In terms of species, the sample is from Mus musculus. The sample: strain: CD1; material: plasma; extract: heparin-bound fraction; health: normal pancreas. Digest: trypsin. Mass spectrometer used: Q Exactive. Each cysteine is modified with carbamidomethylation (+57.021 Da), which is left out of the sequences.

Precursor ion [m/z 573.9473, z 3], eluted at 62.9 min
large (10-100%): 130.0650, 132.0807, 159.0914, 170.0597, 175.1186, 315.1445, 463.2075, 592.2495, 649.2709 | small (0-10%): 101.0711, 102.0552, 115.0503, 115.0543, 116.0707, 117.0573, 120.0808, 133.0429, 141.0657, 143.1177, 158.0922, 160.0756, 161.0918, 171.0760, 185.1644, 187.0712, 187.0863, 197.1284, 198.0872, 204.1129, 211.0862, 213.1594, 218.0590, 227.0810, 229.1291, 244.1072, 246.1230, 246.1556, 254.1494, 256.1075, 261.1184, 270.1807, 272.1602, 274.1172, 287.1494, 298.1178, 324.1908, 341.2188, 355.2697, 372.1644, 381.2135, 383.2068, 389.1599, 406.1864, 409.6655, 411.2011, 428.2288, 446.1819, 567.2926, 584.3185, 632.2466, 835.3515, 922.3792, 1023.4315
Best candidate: WQLVGITSWGEGCAR - 0.99
Mods: only the fixed ones
Formula: C76H114N22O22S
Cleavages seen: 12 of 14
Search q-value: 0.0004
From protein: Plasma kallikrein (Klkb1, P26262)
Residues: 590-604
Protein's organism: Mus musculus
Neutral mass: 1718.820 Da
Residues whose order the peaks leave open: W1-Q2, V4-G5
Assigned peaks:
159.0914	W immonium
649.2709	y6
463.2075	y4
315.1445	b2
592.2495	y5
175.1186	y1
835.3515	y7
428.2288	b3
246.1230	int SW-28
298.1178	b2-17
922.3792	y8
584.3185	b5
409.6655	y7-17^2+
187.0712	int GE
270.1807	int LVG
246.1556	y2
274.1172	int SW
567.2926	b5-17
185.1644	int LV-28
133.0429	C(cam) immonium
158.0922	y1-17
213.1594	int LV
101.0711	Q immonium
229.1291	y2-17
446.1819	y4-17
632.2466	y6-17
218.0590	int GC
272.1602	int GIT
254.1494	int GIT-18
1023.4315	y9
244.1072	int WG
406.1864	y3
102.0552	E immonium
256.1075	int SW-18
389.1599	y3-17
341.2188	int QLV
287.1494	a2
411.2011	b3-17